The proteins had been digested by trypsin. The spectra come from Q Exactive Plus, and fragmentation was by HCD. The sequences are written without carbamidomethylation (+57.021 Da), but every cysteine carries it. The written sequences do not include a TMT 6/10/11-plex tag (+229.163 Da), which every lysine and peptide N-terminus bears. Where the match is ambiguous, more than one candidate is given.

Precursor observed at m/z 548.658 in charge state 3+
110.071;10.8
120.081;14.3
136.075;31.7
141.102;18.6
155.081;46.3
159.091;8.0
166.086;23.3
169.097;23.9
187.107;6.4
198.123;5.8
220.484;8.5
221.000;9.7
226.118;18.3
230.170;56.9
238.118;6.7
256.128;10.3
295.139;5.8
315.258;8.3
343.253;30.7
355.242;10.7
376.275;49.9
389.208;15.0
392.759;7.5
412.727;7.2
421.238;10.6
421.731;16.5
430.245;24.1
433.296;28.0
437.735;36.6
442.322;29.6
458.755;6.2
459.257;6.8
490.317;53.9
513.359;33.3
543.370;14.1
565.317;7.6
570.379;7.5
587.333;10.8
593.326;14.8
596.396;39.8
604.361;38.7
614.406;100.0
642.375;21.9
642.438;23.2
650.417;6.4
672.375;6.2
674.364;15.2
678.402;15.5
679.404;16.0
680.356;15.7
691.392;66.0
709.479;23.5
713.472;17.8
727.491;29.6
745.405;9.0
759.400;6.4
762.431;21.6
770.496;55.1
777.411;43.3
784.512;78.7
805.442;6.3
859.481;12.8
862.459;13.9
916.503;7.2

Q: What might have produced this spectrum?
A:
1) LVTVAGPPSCGK (99%)

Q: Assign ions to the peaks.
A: internal AGP 226.118, intact tag 230.170, a1 315.258, b1 343.253, y1 376.275, y5^2 389.208, y2 433.296, y6^2 437.735, b2 442.322, b3 543.370, y3 593.326, b4 642.438, y4 680.356, b5 713.472, y5-H2O 759.400, b6 770.496, y5 777.411
Likely interfering peptide: IVATIGPASNNK/3 at m/z 548.34, with y2 490.317, b3 513.359, y3 604.361, b4 614.406, y4 691.392, b5 727.491, y5 762.431, b6 784.512, y6 859.481, y7 916.503